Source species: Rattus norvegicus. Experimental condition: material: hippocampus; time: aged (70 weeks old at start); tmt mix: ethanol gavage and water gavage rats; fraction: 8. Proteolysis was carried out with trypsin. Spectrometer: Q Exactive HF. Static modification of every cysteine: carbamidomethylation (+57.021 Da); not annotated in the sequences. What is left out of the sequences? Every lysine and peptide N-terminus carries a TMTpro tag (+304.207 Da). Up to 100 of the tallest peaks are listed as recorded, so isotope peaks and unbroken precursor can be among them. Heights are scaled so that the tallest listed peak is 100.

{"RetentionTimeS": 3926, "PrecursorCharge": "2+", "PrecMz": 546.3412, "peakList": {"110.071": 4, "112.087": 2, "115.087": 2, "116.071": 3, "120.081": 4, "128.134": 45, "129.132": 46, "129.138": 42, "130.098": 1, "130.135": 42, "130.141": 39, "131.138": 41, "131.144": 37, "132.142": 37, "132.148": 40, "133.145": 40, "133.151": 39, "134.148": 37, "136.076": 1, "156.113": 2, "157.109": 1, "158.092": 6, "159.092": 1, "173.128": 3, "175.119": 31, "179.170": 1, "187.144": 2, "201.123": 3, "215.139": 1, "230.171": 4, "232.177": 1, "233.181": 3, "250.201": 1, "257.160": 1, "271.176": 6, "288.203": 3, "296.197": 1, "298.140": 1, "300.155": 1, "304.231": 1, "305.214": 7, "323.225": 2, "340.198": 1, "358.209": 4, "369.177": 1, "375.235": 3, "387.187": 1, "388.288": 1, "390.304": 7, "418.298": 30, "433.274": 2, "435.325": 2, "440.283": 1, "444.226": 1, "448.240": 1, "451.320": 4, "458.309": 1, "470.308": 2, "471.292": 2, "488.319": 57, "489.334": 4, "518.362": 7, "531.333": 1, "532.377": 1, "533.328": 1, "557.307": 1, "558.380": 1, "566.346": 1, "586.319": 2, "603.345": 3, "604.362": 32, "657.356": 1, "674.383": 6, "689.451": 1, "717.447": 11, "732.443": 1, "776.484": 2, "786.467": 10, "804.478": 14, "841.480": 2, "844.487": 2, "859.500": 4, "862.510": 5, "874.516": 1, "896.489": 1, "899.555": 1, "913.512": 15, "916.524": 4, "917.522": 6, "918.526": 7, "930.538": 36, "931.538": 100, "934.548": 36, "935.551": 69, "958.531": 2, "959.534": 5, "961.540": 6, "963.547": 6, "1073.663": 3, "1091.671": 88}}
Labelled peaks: imm(R-NH3) (112.087) | tag reporter (128.134) | tag reporter (129.132) | tag reporter (129.138) | tag reporter (130.135) | tag reporter (130.141) | tag reporter (131.138) | tag reporter (131.144) | tag reporter (132.142) | tag reporter (132.148) | tag reporter (133.145) | tag reporter (133.151) | tag reporter (134.148) | y1-H2O (157.109) | y1-NH3 (158.092) | y1 (175.119) | y2-NH3 (271.176) | y2 (288.203) | ADL internal (300.155) | tag ion (305.214) | y3-NH3 (358.209) | y3 (375.235) | ADLS internal (387.187) | a1 (390.304) | b1 (418.298) | y4-H2O (470.308) | y4-NH3 (471.292) | y4 (488.319) | b2 (489.334) | y5-NH3 (586.319) | y5 (603.345) | b3 (604.362) | y6-NH3 (657.356) | y6 (674.383) | a4 (689.451) | b4 (717.447) | a5 (776.484) | b5-H2O (786.467) | b5 (804.478) | b6-H2O (899.555) | prec (1091.671)
Match: LADLSLR [99%]
PTMs: only the fixed ones; Molecular formula: C42[13C]7H87N11[15N]2O14; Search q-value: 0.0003; Stretches of unproven order: none